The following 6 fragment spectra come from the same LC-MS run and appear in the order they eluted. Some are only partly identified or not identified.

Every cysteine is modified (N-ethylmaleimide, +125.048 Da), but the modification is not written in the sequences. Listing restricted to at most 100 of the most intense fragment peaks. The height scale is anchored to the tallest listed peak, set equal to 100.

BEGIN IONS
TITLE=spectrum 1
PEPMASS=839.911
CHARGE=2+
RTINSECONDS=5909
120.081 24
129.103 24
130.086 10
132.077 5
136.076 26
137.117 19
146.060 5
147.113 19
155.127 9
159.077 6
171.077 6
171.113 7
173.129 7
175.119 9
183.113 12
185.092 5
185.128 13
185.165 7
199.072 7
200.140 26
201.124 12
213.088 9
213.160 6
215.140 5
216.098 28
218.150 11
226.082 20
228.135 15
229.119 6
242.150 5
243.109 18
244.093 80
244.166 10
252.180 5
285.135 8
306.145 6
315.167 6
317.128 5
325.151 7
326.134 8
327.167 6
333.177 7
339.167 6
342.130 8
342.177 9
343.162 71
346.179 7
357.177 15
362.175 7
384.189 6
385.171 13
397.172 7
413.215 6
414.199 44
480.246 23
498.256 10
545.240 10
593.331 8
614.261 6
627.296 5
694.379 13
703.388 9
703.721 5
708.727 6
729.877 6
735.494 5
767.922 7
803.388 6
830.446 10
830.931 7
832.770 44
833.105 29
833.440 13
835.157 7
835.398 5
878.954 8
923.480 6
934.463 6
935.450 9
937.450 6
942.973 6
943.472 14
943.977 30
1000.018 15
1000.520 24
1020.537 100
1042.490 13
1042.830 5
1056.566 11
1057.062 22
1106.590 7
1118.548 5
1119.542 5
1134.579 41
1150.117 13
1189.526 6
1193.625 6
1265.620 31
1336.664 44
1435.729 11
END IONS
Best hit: NQ[Deamidated]VAMNPTQTIFDAK
How sure: likely
Alternative assignments: N[Deamidated]QVAMNPTQTIFDAK, unlikely
From protein: Heat shock 70 kDa protein cognate 4 (Hsc70-4, P11147)
Protein positions: 57-71
Organism: Drosophila melanogaster
Annotated peaks (top candidate): 120.08 [imm. F], 129.10 [y1-H2O], 130.09 [y1-NH3], 147.11 [y1], 171.11 [internal VA], 200.14 [y2-H2O], 201.12 [y2-NH3], 215.14 [internal TI], 216.10 [a2], 218.15 [y2], 226.08 [b2-H2O], 229.12 [internal Q[Deamidated]V], 244.09 [b2], 315.17 [a3], 317.13 [internal AMN], 325.15 [b3-H2O], 326.13 [b3-NH3], 327.17 [internal PTQ], 333.18 [y3], 343.16 [b3], 397.17 [b4-NH3], 414.20 [b4], 480.25 [y4], 545.24 [b5], 593.33 [y5], 694.38 [y6], 923.48 [y8], 1020.54 [y9], 1134.58 [y10], 1265.62 [y11], 1336.66 [y12], 1435.73 [y13]

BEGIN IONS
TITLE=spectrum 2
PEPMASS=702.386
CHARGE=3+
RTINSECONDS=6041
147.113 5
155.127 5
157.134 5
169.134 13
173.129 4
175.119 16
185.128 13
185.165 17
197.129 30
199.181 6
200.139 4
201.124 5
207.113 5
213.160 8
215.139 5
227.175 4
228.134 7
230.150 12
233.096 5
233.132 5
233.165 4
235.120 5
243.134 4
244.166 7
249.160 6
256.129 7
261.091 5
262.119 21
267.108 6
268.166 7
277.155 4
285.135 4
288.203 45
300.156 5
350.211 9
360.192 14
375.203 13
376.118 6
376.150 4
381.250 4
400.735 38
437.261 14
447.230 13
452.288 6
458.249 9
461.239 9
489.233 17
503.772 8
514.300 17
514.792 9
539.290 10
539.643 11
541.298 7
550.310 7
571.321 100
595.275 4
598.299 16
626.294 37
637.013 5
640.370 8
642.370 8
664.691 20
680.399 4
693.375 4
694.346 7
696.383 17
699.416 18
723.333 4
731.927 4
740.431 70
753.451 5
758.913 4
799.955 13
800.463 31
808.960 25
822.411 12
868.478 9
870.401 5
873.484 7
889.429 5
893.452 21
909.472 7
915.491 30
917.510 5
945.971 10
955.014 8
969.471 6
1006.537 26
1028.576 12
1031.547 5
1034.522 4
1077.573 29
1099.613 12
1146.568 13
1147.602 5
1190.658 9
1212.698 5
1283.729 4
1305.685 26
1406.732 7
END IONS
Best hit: [Delta:H(2)C(2)]-LGYEHPVAIALDTKGPEIR
How sure: probable
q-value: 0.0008
From protein: Pyruvate kinase (Pyk, O62619)
Protein positions: 105-123
Organism: Drosophila melanogaster
Annotated peaks: 157.13 [internal AI-CO], 169.13 [a2], 175.12 [y1], 185.13 [internal AI], 197.13 [b2], 215.14 [internal EI-CO], 230.15 [internal TK], 235.12 [internal HP], 243.13 [internal EI], 267.11 [internal EH], 268.17 [internal PVA], 277.16 [y5-H2O++], 288.20 [y2], 300.16 [internal ALD], 350.21 [y6++], 360.19 [b3], 381.25 [internal PVAI], 400.74 [y7++], 447.23 [b8++], 452.29 [internal PVAIA], 458.25 [y8++], 461.24 [a4], 489.23 [b4], 503.77 [b9++], 514.30 [y4], 514.79 [y9++], 539.29 [b10++], 550.31 [y10++], 571.32 [y5], 598.30 [a5], 626.29 [b5], 637.01 [y17+++], 642.37 [y12++], 696.38 [p-H2O+++], 699.42 [y6], 740.43 [y14++], 758.91 [b14-H2O++], 799.96 [y15-H2O++], 800.46 [y7], 808.96 [y15++], 822.41 [b7], 873.48 [y16++], 893.45 [b8], 909.47 [b17++], 915.49 [y8], 955.01 [y17++], 1006.54 [b9], 1028.58 [y9], 1077.57 [b10], 1099.61 [y10], 1190.66 [b11], 1212.70 [y11], 1283.73 [y12], 1305.69 [b12], 1406.73 [b13]

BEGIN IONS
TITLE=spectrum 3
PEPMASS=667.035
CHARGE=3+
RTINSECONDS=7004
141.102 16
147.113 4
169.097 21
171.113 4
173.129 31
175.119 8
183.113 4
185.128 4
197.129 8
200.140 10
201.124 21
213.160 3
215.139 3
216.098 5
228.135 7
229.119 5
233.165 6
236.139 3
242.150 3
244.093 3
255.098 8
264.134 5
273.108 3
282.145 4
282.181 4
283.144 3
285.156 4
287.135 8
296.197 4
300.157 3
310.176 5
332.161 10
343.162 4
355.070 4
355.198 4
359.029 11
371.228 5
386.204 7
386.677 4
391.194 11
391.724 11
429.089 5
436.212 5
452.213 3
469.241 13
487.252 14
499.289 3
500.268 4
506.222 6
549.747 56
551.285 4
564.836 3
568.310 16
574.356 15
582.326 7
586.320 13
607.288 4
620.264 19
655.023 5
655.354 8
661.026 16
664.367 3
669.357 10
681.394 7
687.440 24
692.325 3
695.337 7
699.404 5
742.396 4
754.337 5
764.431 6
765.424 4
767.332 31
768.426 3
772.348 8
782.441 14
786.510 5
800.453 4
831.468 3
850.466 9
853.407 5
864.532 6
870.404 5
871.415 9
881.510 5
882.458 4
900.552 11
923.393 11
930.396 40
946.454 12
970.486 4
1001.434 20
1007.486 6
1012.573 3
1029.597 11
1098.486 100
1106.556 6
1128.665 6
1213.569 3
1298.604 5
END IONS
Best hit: [Acetyl]-EKNTQEVVENVIGELKK
How sure: likely
Annotated peaks: 147.11 [y1], 282.15 [b2-H2O], 300.16 [b2], 386.20 [a3], 386.68 [b6++], 436.21 [b7++], 564.84 [y10++], 574.36 [y5], 607.29 [b10++], 661.03 [p-H2O+++], 687.44 [y6], 754.34 [b6-H2O], 772.35 [b6], 786.51 [y7], 850.47 [y15++], 853.41 [b7-H2O], 871.42 [b7], 900.55 [y8], 970.49 [b8], 1012.57 [y9-NH3], 1029.60 [y9], 1128.67 [y10], 1213.57 [b10]

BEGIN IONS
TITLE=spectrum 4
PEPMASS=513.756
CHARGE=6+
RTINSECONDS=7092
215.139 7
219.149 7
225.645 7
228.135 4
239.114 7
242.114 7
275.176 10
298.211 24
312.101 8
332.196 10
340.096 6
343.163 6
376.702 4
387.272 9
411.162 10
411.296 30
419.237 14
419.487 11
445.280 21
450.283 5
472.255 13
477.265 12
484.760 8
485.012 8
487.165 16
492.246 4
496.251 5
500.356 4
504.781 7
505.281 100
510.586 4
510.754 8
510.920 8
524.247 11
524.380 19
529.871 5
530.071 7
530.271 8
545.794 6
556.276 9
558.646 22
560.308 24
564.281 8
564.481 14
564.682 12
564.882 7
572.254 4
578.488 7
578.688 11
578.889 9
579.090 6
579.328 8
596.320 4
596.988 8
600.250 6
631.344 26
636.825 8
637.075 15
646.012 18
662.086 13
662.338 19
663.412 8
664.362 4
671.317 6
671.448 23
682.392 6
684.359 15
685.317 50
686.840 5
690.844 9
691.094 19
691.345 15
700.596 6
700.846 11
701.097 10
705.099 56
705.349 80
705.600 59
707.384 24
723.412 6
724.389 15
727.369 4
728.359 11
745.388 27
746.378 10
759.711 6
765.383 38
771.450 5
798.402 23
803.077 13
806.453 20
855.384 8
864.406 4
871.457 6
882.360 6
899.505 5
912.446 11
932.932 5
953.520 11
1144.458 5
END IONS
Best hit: STAGDTHLGGEDFDNRLVTHFVQEFKR with an M+1 precursor
How sure: confident
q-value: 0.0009
From protein: Heat shock 70 kDa protein cognate 4 (Hsc70-4, P11147)
Protein positions: 221-247
Organism: Drosophila melanogaster
Annotated peaks: 225.65 [y3++], 242.11 [b3-H2O], 450.28 [y3], 477.27 [y7++], 510.59 [p-H2O^6], 510.75 [p-NH3^6], 510.92 [p-NH3^6 M+1], 545.79 [y8++], 558.65 [y13+++], 579.33 [y4], 596.32 [y9++], 596.99 [y14+++], 646.01 [y15+++], 684.36 [y16+++], 707.38 [y5], 727.37 [y17+++], 746.38 [y18+++], 765.38 [y19+++], 803.08 [y20+++], 806.45 [y6], 953.52 [y7]

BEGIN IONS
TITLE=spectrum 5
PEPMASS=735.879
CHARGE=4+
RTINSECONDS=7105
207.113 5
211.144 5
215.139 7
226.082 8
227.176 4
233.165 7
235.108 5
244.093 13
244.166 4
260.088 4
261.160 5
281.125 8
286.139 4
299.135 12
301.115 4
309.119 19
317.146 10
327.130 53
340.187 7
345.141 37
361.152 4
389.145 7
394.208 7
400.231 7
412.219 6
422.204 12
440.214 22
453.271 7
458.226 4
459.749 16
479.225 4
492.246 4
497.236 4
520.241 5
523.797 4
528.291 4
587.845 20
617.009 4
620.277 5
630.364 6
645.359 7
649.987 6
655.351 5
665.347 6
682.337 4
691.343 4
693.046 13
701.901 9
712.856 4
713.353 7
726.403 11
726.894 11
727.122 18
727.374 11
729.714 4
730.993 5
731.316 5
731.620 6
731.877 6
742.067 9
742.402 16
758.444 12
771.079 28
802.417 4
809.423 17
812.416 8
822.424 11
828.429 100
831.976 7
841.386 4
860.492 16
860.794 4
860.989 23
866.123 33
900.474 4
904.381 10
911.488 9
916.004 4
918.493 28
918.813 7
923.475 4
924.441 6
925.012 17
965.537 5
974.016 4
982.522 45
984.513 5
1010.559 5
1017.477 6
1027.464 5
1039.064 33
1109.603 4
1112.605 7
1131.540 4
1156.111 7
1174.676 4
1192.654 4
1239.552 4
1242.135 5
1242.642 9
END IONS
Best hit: [Acetyl]-SGGTLGDSFLDEGFLLDKKPGVHQPQR
How sure: probable
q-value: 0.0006
From protein: T-complex protein 1 subunit beta (CCT2, Q9W392)
Protein positions: 205-231
Organism: Drosophila melanogaster
Annotated peaks: 207.11 [internal SF-CO], 215.14 [internal TL], 226.08 [b3-H2O], 227.18 [internal LL], 233.17 [internal FL-CO], 235.11 [internal SF], 244.09 [b3], 260.09 [internal GDS], 261.16 [internal FL], 286.14 [internal LGD], 317.15 [a4], 327.13 [b4-H2O], 345.14 [b4], 400.23 [y3], 440.21 [b5-H2O], 458.23 [b5], 459.75 [y8++], 497.24 [b6-H2O], 523.80 [y9++], 528.29 [y4], 587.85 [y10++], 617.01 [y16+++], 645.36 [y11++], 655.35 [y17+++], 665.35 [y5], 693.05 [y18+++], 701.90 [y12++], 731.62 [p-NH3++++], 731.88 [p-NH3++++ M+1], 742.07 [y19+++], 742.40 [y19+++ M+1], 758.44 [y13++], 771.08 [y20+++], 809.42 [y21+++], 828.43 [y22+++], 831.98 [y14++], 860.49 [y15++], 860.99 [y15++ M+1], 866.12 [y23+++], 916.00 [y16-H2O++], 918.49 [y8], 918.81 [y25+++], 925.01 [y16++], 974.02 [y17-NH3++], 982.52 [y17++], 1039.06 [y18++], 1112.61 [y19++], 1156.11 [y20++], 1174.68 [y10], 1242.14 [y22++], 1242.64 [y22++ M+1]

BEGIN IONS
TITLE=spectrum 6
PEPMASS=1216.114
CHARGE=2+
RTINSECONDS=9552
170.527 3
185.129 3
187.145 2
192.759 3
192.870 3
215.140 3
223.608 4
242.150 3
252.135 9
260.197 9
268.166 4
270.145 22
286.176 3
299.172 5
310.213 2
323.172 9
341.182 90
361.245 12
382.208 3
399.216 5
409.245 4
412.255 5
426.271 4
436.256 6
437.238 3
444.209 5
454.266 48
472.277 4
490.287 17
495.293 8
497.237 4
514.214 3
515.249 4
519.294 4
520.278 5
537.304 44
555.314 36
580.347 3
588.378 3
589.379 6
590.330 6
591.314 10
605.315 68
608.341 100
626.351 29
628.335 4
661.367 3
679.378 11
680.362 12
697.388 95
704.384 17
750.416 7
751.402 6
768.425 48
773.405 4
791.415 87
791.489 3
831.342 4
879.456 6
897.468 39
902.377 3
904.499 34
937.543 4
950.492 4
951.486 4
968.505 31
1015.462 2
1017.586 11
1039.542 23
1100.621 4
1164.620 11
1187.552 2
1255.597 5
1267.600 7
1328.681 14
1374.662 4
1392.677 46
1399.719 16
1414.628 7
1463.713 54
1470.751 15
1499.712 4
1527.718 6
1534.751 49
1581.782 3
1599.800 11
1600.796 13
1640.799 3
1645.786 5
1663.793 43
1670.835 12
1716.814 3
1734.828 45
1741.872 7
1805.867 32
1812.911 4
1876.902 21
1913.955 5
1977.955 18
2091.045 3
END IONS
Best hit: [Acetyl]-INALTAAAEAACM[Oxidation]ILSVDETIK
How sure: likely
Annotated peaks: 185.13 [internal AL], 187.15 [internal LT-CO], 215.14 [internal LT], 242.15 [a2], 252.14 [b2-H2O], 260.20 [y2], 268.17 [internal ALT-H2O], 270.15 [b2], 286.18 [internal ALT], 299.17 [internal NAL], 323.17 [b3-H2O], 341.18 [b3], 361.25 [y3], 426.27 [a4], 436.26 [b4-H2O], 437.24 [b4-NH3], 454.27 [b4], 472.28 [y4-H2O], 490.29 [y4], 537.30 [b5-H2O], 555.31 [b5], 605.32 [y5], 608.34 [b6-H2O], 626.35 [b6], 679.38 [b7-H2O], 680.36 [b7-NH3], 697.39 [b7], 704.38 [y6], 750.42 [b8-H2O], 751.40 [b8-NH3], 768.43 [b8], 773.41 [y7-H2O], 791.42 [y7], 879.46 [b9-H2O], 897.47 [b9], 904.50 [y8], 950.49 [b10-H2O], 951.49 [b10-NH3], 968.51 [b10], 1017.59 [y9], 1039.54 [b11], 1100.62 [y10-CH4SO], 1164.62 [y10], 1267.60 [b12], 1328.68 [y11-CH4SO], 1374.66 [y11-H2O], 1392.68 [y11], 1399.72 [y12-CH4SO], 1414.63 [b13], 1463.71 [y12], 1470.75 [y13-CH4SO], 1527.72 [b14], 1534.75 [y13], 1599.80 [y14-CH4SO], 1600.80 [y14-CH4SO M+1], 1640.80 [b15], 1645.79 [y14-H2O], 1663.79 [y14], 1670.84 [y15-CH4SO], 1716.81 [y15-H2O], 1734.83 [y15], 1741.87 [y16-CH4SO], 1805.87 [y16], 1812.91 [y17-CH4SO], 1876.90 [y17], 1913.96 [y18-CH4SO], 1977.96 [y18], 2091.05 [y19]

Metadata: The analysed material came from Drosophila melanogaster. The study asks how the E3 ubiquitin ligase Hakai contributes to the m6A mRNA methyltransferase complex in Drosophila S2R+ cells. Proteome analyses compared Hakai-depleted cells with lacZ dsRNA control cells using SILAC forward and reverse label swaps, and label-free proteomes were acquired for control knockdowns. The sample: strain: S2R+; material: cells; silac mix: Hakai knockdown (heavy) vs lacZ control knockdown (light), forward. The digest was prepared with trypsin. Spectra were recorded on Q Exactive Plus using HCD fragmentation.